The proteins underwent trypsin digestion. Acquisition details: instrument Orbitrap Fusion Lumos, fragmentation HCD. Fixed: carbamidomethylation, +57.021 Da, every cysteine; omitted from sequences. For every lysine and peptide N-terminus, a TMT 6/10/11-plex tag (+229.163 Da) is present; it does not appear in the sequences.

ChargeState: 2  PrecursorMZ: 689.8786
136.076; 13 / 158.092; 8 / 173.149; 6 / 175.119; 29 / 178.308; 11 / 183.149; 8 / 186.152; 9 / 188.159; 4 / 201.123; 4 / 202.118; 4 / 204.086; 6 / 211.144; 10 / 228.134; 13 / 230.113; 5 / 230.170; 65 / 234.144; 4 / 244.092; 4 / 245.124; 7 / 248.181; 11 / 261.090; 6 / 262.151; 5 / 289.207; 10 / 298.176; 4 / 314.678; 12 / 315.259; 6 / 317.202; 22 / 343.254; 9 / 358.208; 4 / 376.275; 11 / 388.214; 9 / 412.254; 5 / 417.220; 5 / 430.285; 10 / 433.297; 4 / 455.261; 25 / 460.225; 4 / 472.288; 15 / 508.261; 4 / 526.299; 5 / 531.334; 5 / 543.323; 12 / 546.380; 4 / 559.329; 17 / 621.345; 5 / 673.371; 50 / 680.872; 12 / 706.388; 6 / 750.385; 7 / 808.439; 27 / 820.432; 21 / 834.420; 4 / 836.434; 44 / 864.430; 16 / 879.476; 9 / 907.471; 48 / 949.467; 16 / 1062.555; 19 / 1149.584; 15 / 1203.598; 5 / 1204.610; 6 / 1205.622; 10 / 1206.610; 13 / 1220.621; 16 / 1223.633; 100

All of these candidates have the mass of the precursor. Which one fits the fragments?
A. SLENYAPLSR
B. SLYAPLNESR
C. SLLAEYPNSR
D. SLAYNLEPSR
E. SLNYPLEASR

Answer: A
Matches (b and y ions) = 14 for A, 6 for B, 6 for C, 6 for D and 6 for E.

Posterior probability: 0.99
Fragment ions: 136.076 immonium Y | 158.092 y1-NH3 | 175.119 y1 | 183.149 int PL-CO | 201.123 int LS | 211.144 int PL | 230.170 intact tag | 244.092 int EN | 245.124 y2-NH3 | 262.151 y2 | 289.207 a1 | 298.176 int PLS | 317.202 b1 | 358.208 y3-NH3 | 430.285 b2 | 455.261 y4-NH3 | 472.288 y4 | 526.299 y5-NH3 | 531.334 a3 | 543.323 y5 | 559.329 b3 | 673.371 b4 | 680.872 parent-H2O²⁺ | 706.388 y6 | 808.439 a5 | 820.432 y7 | 836.434 b5 | 879.476 a6 | 907.471 b6 | 949.467 y8 | 1062.555 y9